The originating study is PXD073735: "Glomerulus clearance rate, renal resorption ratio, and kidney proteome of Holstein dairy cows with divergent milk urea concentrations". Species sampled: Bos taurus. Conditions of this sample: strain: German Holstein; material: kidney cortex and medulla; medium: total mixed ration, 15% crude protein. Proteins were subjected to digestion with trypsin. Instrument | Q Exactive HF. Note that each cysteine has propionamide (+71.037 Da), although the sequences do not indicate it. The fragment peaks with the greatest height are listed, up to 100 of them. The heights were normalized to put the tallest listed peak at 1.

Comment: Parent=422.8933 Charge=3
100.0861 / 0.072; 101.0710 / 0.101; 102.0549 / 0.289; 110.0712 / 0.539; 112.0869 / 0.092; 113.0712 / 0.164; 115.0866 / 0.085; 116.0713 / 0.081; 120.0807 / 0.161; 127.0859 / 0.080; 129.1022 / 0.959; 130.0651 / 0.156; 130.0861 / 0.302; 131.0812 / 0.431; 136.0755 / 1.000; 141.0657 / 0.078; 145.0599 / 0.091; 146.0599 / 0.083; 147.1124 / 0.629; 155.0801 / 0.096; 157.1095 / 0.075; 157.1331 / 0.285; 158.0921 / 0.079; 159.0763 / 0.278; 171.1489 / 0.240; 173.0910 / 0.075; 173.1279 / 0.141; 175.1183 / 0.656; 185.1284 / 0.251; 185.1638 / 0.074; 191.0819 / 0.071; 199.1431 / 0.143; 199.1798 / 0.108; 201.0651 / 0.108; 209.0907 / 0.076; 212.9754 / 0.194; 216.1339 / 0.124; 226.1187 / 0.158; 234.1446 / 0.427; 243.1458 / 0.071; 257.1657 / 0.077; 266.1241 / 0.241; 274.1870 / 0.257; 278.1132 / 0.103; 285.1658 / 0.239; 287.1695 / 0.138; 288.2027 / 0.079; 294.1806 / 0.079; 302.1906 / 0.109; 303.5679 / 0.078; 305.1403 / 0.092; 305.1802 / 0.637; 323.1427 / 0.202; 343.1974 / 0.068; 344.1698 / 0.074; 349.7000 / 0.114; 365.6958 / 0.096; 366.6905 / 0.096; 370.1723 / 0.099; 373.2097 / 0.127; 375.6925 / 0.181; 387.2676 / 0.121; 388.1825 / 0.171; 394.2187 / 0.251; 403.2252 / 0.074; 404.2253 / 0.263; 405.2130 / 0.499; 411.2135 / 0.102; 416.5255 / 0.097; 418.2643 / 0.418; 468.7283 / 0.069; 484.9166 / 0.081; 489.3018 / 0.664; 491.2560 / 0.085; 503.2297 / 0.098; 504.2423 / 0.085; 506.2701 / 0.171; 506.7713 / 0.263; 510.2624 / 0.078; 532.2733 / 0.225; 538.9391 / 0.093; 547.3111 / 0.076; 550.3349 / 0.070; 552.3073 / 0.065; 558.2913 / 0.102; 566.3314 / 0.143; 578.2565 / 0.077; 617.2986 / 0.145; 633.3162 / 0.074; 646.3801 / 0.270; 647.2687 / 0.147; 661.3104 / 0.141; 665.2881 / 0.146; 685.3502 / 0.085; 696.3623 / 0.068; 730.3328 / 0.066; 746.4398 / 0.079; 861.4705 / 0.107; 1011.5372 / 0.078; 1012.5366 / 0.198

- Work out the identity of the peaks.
  y1-H2O at 129.1022 | y1-NH3 at 130.0861 | Y immonium at 136.0755 | y1 at 147.1124 | y2-H2O at 216.1339 | y2 at 234.1446 | b2 at 278.1132 | y3-H2O at 287.1695 | y3 at 305.1802 | internal AIAS at 343.1974 | internal KDGS at 388.1825 | y4 at 418.2643 | y5 at 489.3018 | b4-H2O at 503.2297 | y11^2 at 552.3073 | b5 at 578.2565 | b6 at 665.2881 | y8 at 746.4398 | y9 at 861.4705

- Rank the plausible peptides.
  {"YNKDGSIAIASK": "99%"}

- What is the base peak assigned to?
  That's Y immonium at m/z 136.0755, in other words the immonium ion of tyrosine.

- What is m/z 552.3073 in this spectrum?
  m/z 552.3073 is labelled y11^2, which refers to the last 11 residues (NKDGSIAIASK), charge 2+.

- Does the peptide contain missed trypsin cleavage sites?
  Cleavage did not occur after K3; the total is 1.

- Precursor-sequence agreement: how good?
  Compared with the calculated m/z (422.8945), the error amounts to -2.8 ppm.